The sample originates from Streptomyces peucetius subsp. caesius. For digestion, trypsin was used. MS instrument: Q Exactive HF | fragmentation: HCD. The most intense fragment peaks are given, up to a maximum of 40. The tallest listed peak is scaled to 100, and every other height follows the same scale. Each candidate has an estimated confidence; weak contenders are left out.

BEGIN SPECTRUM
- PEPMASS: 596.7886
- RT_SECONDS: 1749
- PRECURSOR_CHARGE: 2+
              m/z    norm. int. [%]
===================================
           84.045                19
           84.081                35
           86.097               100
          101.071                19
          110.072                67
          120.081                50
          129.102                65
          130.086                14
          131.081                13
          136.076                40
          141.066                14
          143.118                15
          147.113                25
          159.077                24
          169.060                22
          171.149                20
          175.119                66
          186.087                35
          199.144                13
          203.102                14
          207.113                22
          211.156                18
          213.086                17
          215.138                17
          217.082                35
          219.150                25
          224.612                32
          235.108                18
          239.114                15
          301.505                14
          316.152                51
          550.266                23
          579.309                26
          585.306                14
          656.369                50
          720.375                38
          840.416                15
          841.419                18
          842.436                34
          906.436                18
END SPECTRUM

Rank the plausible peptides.
ANTGEGLDLM(+15.99)R
Estimated confidence: 98%

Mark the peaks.
86.097 = imm L/I, 175.119 = y1, 656.369 = y6-CH4SO, 720.375 = y6, 186.087 = b2, 842.436 = y8-CH4SO, 550.266 = y4, 169.060 = b2-NH3, 84.045 = imm E-H2O, 906.436 = y8

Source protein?
AIM24 family protein (OGH68_24300, A0ABY6IEC9), residues 65 to 75.

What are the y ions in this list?
y1, y4, y6 and y8.